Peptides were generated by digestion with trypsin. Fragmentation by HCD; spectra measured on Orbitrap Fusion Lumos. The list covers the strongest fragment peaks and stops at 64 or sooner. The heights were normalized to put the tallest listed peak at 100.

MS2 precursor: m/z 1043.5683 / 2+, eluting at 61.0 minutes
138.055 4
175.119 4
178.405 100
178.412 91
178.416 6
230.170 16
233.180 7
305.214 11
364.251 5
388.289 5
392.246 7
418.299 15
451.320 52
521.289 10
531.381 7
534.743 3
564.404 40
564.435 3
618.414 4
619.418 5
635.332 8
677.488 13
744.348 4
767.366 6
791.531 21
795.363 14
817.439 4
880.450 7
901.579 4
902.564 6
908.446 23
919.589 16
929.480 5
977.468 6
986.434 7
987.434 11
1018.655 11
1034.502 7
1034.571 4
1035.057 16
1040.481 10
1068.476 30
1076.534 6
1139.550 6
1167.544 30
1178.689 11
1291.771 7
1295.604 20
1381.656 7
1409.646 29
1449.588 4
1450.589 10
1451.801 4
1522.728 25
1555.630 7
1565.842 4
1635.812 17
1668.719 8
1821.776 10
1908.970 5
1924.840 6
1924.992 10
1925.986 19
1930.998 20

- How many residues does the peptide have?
  Length: 12 residues.

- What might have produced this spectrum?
  #1 (+304.21)-SENC(+57.02)LC(+57.02)VQNILK(+304.21) (99%)

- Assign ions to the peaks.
  y1: 451.320
y2: 564.404
y3: 677.488
y4: 791.531
y5: 919.589
y6: 1018.655
y7: 1178.689
y8: 1291.771
y9: 1451.801
y10: 1565.842
b1: 392.246
b2: 521.289
b3: 635.332
b4: 795.363
b5: 908.446
b6: 1068.476
b7: 1167.544
b8: 1295.604
b9: 1409.646
b10: 1522.728
b11: 1635.812
y5-NH3: 902.564
a1: 364.251
a4: 767.366
a5: 880.450
a6: 1040.481
a7: 1139.550
a9: 1381.656
p-H2O^2+: 1034.571
p-NH3^2+: 1035.057
whole tag: 305.214

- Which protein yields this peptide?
  Mucosa-associated lymphoid tissue lymphoma translocation protein 1 (MALT1, Q9UDY8), residues 436 to 447.

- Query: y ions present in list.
  y1, y2, y3, y4, y5, y6, y7, y8, y9 and y10.

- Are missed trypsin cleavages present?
  No missed sites.